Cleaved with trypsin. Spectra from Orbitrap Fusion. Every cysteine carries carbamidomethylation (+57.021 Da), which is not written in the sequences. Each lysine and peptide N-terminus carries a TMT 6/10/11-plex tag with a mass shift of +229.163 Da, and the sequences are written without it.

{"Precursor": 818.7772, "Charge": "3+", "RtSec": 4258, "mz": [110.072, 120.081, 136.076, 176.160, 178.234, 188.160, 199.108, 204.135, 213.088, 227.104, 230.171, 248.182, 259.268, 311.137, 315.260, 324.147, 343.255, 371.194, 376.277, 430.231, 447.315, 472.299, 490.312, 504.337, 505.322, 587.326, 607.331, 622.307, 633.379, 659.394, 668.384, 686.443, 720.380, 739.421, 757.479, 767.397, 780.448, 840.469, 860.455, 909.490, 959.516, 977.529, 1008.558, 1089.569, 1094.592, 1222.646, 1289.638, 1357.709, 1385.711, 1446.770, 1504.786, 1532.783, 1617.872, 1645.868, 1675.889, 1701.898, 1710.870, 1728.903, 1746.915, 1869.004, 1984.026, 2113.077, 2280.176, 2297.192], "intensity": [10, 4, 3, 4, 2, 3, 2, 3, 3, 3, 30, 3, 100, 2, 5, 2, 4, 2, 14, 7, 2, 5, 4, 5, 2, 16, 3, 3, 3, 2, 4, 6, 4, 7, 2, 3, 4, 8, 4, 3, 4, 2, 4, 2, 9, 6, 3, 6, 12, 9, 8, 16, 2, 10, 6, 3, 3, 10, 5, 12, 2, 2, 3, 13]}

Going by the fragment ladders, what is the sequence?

The precursor has m/z 818.7772 and charge 3+, which gives a neutral mass of 2453.310 Da.

The y-ion series, read from the C-terminus, with a start of 19.018 (water plus a proton):
y1 376.277: +357.259 = K(+229.16)
y2 447.315: +71.038 = A
y3 504.337: +57.022 = G
y4 633.379: +129.042 = E
y5 780.448: +147.069 = F
y6 909.490: +129.042 = E
y7 1008.558: +99.068 = V
From: last y ion; to: whole peptide (MH+); difference: 1445.76 = residues left unassigned

b ladder, starting at 1.007 for a proton, read from the N-terminus:
b1 343.255: +342.248 = L/I with the terminal +229.16
b2 472.299: +129.044 = E
b3 587.326: +115.027 = perhaps D
b(n) 1446.770: +859.444 = residues left unassigned

Sequence with mass gaps: LE(115.027 Da)(859.444 Da)VEFEGAK. L is written for L/I.

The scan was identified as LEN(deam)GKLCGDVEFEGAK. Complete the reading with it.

N(deam) accounts for the 115.027 gap (calc. 115.027).
GK(tmt)LC(cam)GD accounts for the 859.444 gap (calc. 859.442).
Calculated mass 2453.308 Da; observed 2453.310 Da.

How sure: 99%
What each peak is:
120.08: Imm-F
230.17: tag ion
315.26: a1
343.26: b1
376.28: y1
447.32: y2
472.30: b2
504.34: y3
587.33: b3
633.38: y4
780.45: y5
909.49: y6
1008.56: y7
1446.77: b9